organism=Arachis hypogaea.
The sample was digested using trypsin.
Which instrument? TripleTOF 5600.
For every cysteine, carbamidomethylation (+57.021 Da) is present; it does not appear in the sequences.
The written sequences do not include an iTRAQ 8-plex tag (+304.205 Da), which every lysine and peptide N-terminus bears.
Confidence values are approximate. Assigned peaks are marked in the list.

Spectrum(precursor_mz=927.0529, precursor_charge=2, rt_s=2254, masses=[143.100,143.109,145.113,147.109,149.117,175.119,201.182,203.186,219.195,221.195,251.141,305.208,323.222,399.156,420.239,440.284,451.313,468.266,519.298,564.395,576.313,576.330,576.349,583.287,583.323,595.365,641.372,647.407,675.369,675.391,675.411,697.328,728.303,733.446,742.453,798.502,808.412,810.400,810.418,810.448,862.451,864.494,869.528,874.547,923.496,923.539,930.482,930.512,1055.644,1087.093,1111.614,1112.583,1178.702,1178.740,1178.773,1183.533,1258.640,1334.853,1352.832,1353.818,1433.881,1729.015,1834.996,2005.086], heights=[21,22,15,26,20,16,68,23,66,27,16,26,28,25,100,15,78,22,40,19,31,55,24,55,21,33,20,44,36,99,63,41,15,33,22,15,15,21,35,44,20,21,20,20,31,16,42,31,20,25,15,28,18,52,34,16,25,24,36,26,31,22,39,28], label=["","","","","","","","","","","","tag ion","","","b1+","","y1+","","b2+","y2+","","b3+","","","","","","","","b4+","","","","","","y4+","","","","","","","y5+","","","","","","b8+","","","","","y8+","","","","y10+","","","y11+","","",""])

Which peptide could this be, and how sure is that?
DVGVPLVAFSLK (0.99)

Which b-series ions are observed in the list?
b1, b2, b3, b4 and b8.

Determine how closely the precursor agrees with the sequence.
The error is -20.0 ppm, given a calculated m/z of 927.0714.